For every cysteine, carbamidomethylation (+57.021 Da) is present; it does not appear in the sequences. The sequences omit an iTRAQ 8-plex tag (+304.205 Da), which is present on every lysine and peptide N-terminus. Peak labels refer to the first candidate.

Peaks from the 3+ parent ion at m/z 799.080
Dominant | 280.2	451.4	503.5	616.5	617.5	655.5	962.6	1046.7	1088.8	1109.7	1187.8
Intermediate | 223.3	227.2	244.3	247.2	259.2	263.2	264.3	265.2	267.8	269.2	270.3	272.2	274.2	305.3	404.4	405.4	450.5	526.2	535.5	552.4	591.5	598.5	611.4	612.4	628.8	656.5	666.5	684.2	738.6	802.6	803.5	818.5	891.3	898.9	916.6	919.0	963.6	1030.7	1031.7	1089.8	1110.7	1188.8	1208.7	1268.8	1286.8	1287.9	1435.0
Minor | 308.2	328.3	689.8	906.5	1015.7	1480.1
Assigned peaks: y1 +K (451.4) | y2 +M[Oxidation] (598.5) | y3 +G (655.5) | y4 +F (802.6) | y5 +C (962.6) | y6 +M[Oxidation] (1109.7) | y7 +V (1208.7) | b1 +V (404.4) | b2 +V (503.5) | b3 +I (616.5) | b6 +GDQ (916.6) | b7 +D (1031.7) | b8 +G (1088.8) | b9 +V (1187.8) | b10 +V (1286.8) | b10-H2O (1268.8) | y3 M+1 (656.5) | y5 M+1 (963.6) | b8 M+1 (1089.8) | y6 M+1 (1110.7) | b9 M+1 (1188.8) | b10 M+1 (1287.9)
Sequence: VVIGDQDGVVM[Oxidation]CFGM[Oxidation]K - 99%
Modifications: oxidation on M11 and oxidation on M15
Molecular formula: C89[13C]14H171N25[15N]2O31S3
Monoisotopic mass: 2394.2207 Da
Intensity explained: 52%
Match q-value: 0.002
Neutral mass: 2394.218 Da
Residues whose order the peaks leave open: G4-Q6

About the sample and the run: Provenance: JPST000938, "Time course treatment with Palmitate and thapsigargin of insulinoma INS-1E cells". Sample species: Rattus rattus. Sample details: material: INS-1E insulinoma cells; strain: INS-1E. Enzyme: trypsin. Fragmentation was carried out by CID, with LTQ Orbitrap Velos as the instrument. MS2 resolution: low (0.5 m/z tolerance).